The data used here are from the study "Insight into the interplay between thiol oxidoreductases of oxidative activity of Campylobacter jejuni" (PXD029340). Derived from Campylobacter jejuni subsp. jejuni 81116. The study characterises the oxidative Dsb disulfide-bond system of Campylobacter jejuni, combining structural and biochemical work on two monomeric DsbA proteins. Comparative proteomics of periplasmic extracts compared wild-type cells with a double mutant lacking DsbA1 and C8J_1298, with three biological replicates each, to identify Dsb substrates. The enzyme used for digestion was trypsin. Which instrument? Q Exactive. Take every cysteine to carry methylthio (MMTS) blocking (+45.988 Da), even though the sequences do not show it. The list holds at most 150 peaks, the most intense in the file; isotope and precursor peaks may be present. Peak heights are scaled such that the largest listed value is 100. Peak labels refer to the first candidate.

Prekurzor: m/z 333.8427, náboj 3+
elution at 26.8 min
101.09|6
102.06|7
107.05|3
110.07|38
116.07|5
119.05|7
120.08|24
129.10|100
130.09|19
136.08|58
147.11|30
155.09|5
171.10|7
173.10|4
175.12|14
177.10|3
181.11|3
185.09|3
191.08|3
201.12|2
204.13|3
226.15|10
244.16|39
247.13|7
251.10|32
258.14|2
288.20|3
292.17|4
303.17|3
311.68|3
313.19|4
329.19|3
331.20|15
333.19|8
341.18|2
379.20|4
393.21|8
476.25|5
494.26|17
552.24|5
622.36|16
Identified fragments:
m/z 244.16: y2
m/z 331.20: y3
m/z 494.26: y4
m/z 622.36: y5
m/z 311.68: y5^2
m/z 393.21: y6^2
m/z 129.10: y1-18
m/z 130.09: y1-17
m/z 226.15: y2-18
m/z 313.19: y3-18
m/z 476.25: y4-18
m/z 303.17: y5-17^2
m/z 379.20: KYS internal
m/z 136.08: immonium Y
Top candidate: VDYKYSPK
Confidence: high, 99%
Chemical formula: C47H70N10O14
Monoisotopic mass: 998.5073 Da
Intensity explained: 57%
Backbone bonds with an ion: 5 of 7
Taxon: Campylobacter jejuni
Neutral mass: 998.506 Da